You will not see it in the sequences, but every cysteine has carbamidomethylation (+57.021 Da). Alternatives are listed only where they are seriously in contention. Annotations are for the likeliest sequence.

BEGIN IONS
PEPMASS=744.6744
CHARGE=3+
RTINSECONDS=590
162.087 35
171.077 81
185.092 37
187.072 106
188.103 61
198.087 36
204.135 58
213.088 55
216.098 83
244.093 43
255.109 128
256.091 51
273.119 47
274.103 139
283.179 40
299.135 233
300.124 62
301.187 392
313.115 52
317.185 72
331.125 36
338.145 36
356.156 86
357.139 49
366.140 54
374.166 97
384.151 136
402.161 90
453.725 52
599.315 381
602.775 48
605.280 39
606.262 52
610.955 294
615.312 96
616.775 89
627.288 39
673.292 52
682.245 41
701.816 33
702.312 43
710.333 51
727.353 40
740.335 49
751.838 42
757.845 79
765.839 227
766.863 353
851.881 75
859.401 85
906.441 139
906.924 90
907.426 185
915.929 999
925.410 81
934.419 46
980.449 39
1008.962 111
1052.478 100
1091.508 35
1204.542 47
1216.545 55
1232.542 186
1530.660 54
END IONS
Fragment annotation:
204.135,y2 +GK
301.187,y3 +P
599.315,y6 +P[Oxidation]GQ
906.441,y9 +P[Oxidation]GH
453.725,y9^2
1091.508,y11 +GQ
710.333,y14^2 +GRD
766.863,y15^2 +P[Oxidation]
859.401,y17^2 +GQ
915.929,y18^2 +P[Oxidation]
980.449,y19^2 +E
1008.962,y20^2 +G
1052.478,y21^2 +S
216.098,b3 +GAS
273.119,b4 +G
402.161,b5 +E
906.924,y18-H2O^2
907.426,y18-NH3^2
198.087,b3-H2O
255.109,b4-H2O
384.151,b5-H2O
188.103,a3
374.166,a5
171.077,internal-P[Oxidation]G
187.072,internal-GE
256.091,internal-SGE-H2O
274.103,internal-SGE
299.135,internal-P[Oxidation]GQ
356.156,internal-GQP[Oxidation]G
357.139,internal-GEP[Oxidation]G
606.262,internal-P[Oxidation]GHP[Oxidation]GQ
627.288,internal-P[Oxidation]GRDGQ
What it could be: {"GASGEP[Oxidation]GQP[Oxidation]GRDGQP[Oxidation]GHP[Oxidation]GQPGK": 0.70, "something else": 0.30}

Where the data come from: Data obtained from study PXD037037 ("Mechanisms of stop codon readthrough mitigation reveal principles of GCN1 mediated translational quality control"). Species in the dataset: Caenorhabditis elegans and Homo sapiens. Protease used: trypsin. MS2 spectra: HCD, acquired on Q Exactive HF.